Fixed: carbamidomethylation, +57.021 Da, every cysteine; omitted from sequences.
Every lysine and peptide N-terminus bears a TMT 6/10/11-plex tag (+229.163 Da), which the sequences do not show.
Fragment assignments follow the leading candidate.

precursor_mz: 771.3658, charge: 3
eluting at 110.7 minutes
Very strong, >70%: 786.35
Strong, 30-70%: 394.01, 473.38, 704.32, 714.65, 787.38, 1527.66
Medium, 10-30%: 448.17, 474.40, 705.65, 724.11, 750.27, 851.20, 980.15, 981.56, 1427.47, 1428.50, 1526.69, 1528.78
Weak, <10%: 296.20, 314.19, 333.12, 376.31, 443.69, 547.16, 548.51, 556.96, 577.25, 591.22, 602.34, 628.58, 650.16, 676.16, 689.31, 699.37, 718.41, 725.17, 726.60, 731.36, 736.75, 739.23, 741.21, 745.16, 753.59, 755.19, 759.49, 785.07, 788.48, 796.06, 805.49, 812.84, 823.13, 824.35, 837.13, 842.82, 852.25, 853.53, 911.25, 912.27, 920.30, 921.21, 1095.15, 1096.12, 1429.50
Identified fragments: 376.31 y1, 473.38 y2, 602.34 y3, 689.31 y4, 786.35 y5, 394.01 y5(2+), 731.36 y11(2+), 591.22 b3, 704.32 b4, 851.20 b5, 980.15 b6, 1427.47 b10, 714.65 b10(2+), 1526.69 b11, 920.30 b14(2+), 911.25 b14-H2O(2+), 705.65 b10-H2O(2+) or b10-NH3(2+), 474.40 y2+i, 787.38 y5+i, 852.25 b5+i, 1428.50 b10+i
Candidates:
1) DDMIFEDCGDVPSEPK, 99%
Chemical formula: C93[13C]8H156N20[15N]2O35S2
Calculated mass: 2311.0754 Da
Mass error: +0.1 ppm
Explained intensity: 65%
Backbone bonds with an ion: 10 of 15
From protein: Sodium/potassium-transporting ATPase subunit beta-1 (ATP1B1, P05026)
Organism: Homo sapiens
Measured neutral mass: 2311.076 Da

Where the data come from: The sample under study is from Homo sapiens. Conditions of this sample: run type: fraction series; material: hiPSC-derived pancreatic endocrine cells and adult pancreatic islets (mixed in TMT pool); extract: basic pH reversed-phase peptide fraction. Peptides were produced with trypsin as the protease. For these measurements the instrument was Orbitrap Fusion and fragmentation was done by CID. MS2 resolution: low (0.5 m/z tolerance).